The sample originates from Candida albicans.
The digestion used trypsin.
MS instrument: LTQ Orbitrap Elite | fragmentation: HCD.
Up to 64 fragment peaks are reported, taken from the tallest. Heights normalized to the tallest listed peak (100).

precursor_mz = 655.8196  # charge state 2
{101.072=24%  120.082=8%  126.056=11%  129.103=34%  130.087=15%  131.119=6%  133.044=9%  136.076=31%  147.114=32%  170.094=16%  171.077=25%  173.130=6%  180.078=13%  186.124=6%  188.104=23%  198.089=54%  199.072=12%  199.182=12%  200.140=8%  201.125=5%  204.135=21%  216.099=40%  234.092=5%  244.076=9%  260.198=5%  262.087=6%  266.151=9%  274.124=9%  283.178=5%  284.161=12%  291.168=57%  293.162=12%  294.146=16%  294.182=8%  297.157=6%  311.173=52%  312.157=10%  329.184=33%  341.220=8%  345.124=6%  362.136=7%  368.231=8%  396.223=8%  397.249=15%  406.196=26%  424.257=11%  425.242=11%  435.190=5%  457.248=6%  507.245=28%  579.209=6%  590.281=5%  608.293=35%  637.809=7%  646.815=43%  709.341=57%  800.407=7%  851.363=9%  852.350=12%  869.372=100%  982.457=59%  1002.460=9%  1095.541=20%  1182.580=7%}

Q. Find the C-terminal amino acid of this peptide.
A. Lysine, written K.

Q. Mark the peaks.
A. a1 = 101.072 | y1-H2O = 129.103 | y1-NH3 = 130.087 | immonium C(cam) = 133.044 | y1 = 147.114 | internal SI-CO = 173.130 | y2-H2O = 186.124 | a2 = 188.104 | b2-H2O = 198.089 | b2-NH3 = 199.072 | internal SI = 201.125 | y2 = 204.135 | b2 = 216.099 | internal C[Carbamidomethyl]T-CO = 234.092 | internal C[Carbamidomethyl]T-H2O = 244.076 | internal C[Carbamidomethyl]T = 262.087 | internal IC[Carbamidomethyl] = 274.124 | y3 = 291.168 | b3-H2O = 311.173 | b3-NH3 = 312.157 | b3 = 329.184 | y4 = 406.196 | b4-H2O = 424.257 | b4-NH3 = 425.242 | y8²⁺ = 435.190 | y5 = 507.245 | y6-H2O = 590.281 | y6 = 608.293 | precursor-H2O²⁺ = 646.815 | y7 = 709.341 | y8-H2O = 851.363 | y8-NH3 = 852.350 | y8 = 869.372 | y9 = 982.457 | b9-H2O = 1002.460 | y10 = 1095.541 | y11 = 1182.580

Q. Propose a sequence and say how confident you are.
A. QSIIC[Carbamidomethyl]TTTDSGK [secure]